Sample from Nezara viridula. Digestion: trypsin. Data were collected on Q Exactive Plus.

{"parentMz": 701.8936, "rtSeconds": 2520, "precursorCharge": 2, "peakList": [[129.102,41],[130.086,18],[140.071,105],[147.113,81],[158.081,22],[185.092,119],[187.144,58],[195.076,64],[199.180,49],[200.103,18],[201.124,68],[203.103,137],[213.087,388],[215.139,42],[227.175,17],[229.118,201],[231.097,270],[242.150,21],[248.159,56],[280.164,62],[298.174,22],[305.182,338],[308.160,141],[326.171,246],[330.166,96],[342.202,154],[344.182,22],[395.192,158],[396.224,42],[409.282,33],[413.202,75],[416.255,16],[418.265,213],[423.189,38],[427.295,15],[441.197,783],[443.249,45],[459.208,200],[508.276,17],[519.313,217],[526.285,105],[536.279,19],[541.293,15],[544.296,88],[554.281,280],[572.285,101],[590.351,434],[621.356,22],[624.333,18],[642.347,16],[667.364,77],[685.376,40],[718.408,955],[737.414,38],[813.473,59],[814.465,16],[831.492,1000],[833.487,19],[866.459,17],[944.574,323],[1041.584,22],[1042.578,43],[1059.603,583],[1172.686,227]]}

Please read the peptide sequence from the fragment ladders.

The precursor, m/z 701.8936 with charge state 2+, has neutral mass 1401.773 Da.

With water plus a proton (19.018) as the starting point, the y ladder from the C-terminus reads:
y1 147.113: +128.095 = K
y2 248.159: +101.046 = T
y3 305.182: +57.023 = G
y4 418.265: +113.083 = L/I
y5 519.313: +101.048 = T
y6 590.351: +71.038 = A
y7 718.408: +128.057 = Q
y8 831.492: +113.084 = L/I
y9 944.574: +113.082 = L/I
y10 1059.603: +115.029 = D
y11 1172.686: +113.083 = L/I
Gap between the last y ion and the whole peptide (MH+): 230.09 = possibly E + T, or M + V

Here is the b series, read from the N-terminus and starting from a proton (1.007):
b2 231.097: +230.090 = possibly E + T, or M + V
b3 344.182: +113.085 = L/I
b4 459.208: +115.026 = D
b6 685.376: +226.168 = perhaps L/I + L/I

So far the sequence reads {230.090}LDLLQATLGTK, with masses in place of the unread parts. Leu and Ile weigh the same, so both are written L.

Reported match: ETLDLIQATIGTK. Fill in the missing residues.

The gap of 230.090 is ET, calculated 230.090.
Calculated mass 1401.772 Da; observed 1401.773 Da.

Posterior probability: 99%
Peak assignments:
y1-H2O	129.102
y1-NH3	130.086
y1	147.113
int. TL-CO	187.144
int. LI-CO	199.180
int. QA	200.103
int. LD-CO	201.124
a2	203.103
b2-H2O	213.087
int. TL	215.139
int. LI	227.175
int. LD	229.118
b2	231.097
int. IQ	242.150
y2	248.159
y3	305.182
b3-H2O	326.171
int. TLD	330.166
int. LDL	342.202
b3	344.182
y4	418.265
b4-H2O	441.197
int. TLDL	443.249
b4	459.208
y5	519.313
b5-H2O	554.281
y6	590.351
b6-H2O	667.364
b6	685.376
y7	718.408
y8-NH3	814.465
y8	831.492
b8-H2O	866.459
y9	944.574
y10-H2O	1041.584
y10-NH3	1042.578
y10	1059.603
y11	1172.686